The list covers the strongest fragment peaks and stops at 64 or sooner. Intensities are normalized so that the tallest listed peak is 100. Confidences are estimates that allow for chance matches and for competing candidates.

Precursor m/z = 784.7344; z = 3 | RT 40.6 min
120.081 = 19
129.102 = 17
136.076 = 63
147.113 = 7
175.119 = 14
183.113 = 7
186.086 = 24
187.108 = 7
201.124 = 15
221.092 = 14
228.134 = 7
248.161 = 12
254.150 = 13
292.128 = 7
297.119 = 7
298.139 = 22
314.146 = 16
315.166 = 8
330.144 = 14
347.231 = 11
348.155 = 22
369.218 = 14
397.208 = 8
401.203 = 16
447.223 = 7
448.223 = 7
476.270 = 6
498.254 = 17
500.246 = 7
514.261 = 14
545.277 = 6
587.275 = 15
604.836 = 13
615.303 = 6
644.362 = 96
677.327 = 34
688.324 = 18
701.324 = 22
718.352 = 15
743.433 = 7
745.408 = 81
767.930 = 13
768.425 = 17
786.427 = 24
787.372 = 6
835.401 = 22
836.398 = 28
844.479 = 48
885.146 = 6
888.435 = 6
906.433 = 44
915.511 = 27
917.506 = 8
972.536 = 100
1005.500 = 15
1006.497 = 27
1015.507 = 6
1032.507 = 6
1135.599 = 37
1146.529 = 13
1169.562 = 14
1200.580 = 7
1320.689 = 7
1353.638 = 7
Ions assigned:
147.113 y1 +K
248.161 y2 +T
347.231 y3 +V
476.270 y4 +E
644.362 y6 +PA
745.408 y7 +T
844.479 y8 +V
915.511 y9 +A
972.536 y10 +G
1135.599 y11 +Y
1320.689 y13 +GQ
201.124 b2 +LS
514.261 b5 +ANQ
718.352 b7 +GF
1032.507 b10 +SVQ
129.102 y1-H2O
183.113 b2-H2O
254.150 b3-H2O
701.324 b7-NH3
787.372 b8-H2O
186.086 int. AN
187.108 int. SV
221.092 int. YG
228.134 int. VQ
292.128 int. QY
298.139 int. PAE
314.146 int. ANQ
315.166 int. SVQ
397.208 int. PAEV
401.203 int. AEVT
498.254 int. PAEVT
120.081 immonium F
136.076 immonium Y
Shortlist:
  LSANQGFSVQGQYGAVTPAEVTK - confident
Mods: none
Chemical formula: C103H162N28O35
Theoretical neutral mass: 2351.1757 Da
Precursor mass error: +2.4 ppm
Backbone bonds with an ion: 14 of 22
Protein: Poly(rC)-binding protein 4 (PCBP4, P57723)
Residues: 193-215
Taxon: Homo sapiens
Order not fixed by the main ion series: L1-S2, A3-Q5, G6-F7, S8-Q10, G11-Q12, P18-A19

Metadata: Organism of origin: Homo sapiens. The technique used to fragment the peptides was HCD.